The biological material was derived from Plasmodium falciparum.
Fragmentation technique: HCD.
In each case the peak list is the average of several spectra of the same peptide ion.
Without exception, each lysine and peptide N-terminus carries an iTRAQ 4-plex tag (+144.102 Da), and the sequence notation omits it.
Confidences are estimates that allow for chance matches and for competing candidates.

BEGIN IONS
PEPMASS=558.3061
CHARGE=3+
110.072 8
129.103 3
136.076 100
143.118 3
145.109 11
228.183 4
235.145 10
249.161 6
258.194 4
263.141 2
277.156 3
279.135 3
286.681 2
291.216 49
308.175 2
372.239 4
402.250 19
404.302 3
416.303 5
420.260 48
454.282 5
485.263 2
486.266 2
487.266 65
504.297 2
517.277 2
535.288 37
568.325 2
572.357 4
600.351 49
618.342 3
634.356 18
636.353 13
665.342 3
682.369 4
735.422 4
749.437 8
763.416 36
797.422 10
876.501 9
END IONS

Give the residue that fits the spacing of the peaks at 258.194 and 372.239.
Peak-to-peak difference 114.045; matches asparagine (N), residue mass 114.043.

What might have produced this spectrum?
* INDIYLYVDEK, secure, 99%

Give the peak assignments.
m/z 136.076: Imm-Y
m/z 145.109: tag ion
m/z 235.145: int(YV-CO)
m/z 249.161: int(IY-CO)
m/z 258.194: b1
m/z 263.141: int(YV)
m/z 277.156: int(IY)
m/z 291.216: y1
m/z 372.239: b2
m/z 402.250: y2-H2O
m/z 420.260: y2
m/z 487.266: b3
m/z 517.277: y3-H2O
m/z 535.288: y3
m/z 572.357: a4
m/z 600.351: b4
m/z 634.356: y4
m/z 735.422: a5
m/z 763.416: b5
m/z 797.422: y5
m/z 876.501: b6

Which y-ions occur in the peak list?
y1, y2, y3, y4 and y5.

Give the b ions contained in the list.
b1, b2, b3, b4, b5 and b6.

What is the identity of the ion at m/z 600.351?
At m/z 600.351: b4, corresponding to the first 4 residues (INDI), charge 1+.